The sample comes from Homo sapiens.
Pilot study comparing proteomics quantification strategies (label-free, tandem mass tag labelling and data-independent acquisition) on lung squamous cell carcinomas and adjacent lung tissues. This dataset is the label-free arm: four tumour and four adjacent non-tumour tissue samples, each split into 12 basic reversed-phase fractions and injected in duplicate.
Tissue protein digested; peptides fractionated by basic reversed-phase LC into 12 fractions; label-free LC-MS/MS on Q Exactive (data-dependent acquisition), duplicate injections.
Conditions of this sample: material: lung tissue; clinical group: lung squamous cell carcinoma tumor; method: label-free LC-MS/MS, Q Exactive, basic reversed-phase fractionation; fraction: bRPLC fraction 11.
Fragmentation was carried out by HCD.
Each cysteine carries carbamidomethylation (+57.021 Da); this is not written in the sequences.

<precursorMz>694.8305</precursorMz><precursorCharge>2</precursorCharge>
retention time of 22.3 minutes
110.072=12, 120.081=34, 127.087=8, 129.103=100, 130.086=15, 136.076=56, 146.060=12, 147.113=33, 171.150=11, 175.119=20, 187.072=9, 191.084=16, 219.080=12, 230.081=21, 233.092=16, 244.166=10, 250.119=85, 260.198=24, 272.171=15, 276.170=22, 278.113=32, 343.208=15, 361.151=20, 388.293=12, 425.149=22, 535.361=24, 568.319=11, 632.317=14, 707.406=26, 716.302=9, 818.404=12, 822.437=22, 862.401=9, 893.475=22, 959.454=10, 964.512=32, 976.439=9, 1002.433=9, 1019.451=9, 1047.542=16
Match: NYM[Oxidation]AADGDFKIK [99%]
PTMs: oxidation on M3; Formula: C61H93N15O20S; Monoisotopic mass: 1387.6442 Da; Mass error: +1.6 ppm; Intensity explained: 73%; Bond coverage: 9 of 11; Taxon: Homo sapiens; Precursor neutral mass: 1387.646 Da
Ion assignments: 120.081 is imm F | 129.103 is y1-H2O | 130.086 is y1-NH3 | 136.076 is imm Y | 147.113 is y1 | 187.072 is int AD | 191.084 is int M[Oxidation]A-CO | 219.080 is int M[Oxidation]A | 250.119 is a2 | 260.198 is y2 | 276.170 is int FK | 278.113 is b2 | 361.151 is b3-CH4SO | 388.293 is y3 | 425.149 is b3 | 535.361 is y4 | 707.406 is y6 | 822.437 is y7 | 893.475 is y8 | 964.512 is y9 | 1047.542 is y10-CH4SO